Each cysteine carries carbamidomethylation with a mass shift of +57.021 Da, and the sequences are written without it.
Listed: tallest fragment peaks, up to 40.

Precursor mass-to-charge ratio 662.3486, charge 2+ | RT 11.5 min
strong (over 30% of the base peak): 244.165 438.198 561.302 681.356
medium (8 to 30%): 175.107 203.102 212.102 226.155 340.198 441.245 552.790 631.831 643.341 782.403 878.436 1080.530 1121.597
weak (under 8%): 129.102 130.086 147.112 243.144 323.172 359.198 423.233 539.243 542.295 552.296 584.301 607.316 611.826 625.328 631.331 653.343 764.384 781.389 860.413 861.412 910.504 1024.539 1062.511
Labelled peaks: y1 at 147.112, y2 at 244.165, y6 at 584.301, y7 at 681.356, y8 at 782.403, y9 at 910.504, y10 at 1024.539, y11 at 1121.597, y11++ at 561.302, y12++ at 611.826, b2 at 203.102, b5 at 542.295, b6 at 643.341, b11 at 1080.530, y1-H2O at 129.102, y1-NH3 at 130.086, y2-H2O at 226.155, y11-H2O++ at 552.296, y11-NH3++ at 552.790, b6-H2O at 625.328, a2 at 175.107, parent-H2O++ at 653.343, int(PN) at 212.102, int(NK) at 243.144, int(PPGA) at 323.172, int(PNK) at 340.198, int(PPGAD) at 438.198, int(TPNK) at 441.245
Ranked matches:
1. TTPNKTPPGADPK: 99%
Elemental formula: C57H94N16O20; Theoretical neutral mass: 1322.6830 Da; Precursor error: -0.3 ppm; Explained intensity: 84%; Bonds covered: 9 of 12; Neutral mass: 1322.683 Da; Stretches of unproven order: P8-D11

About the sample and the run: How were the ions fragmented? By HCD. Material: synthetic peptides.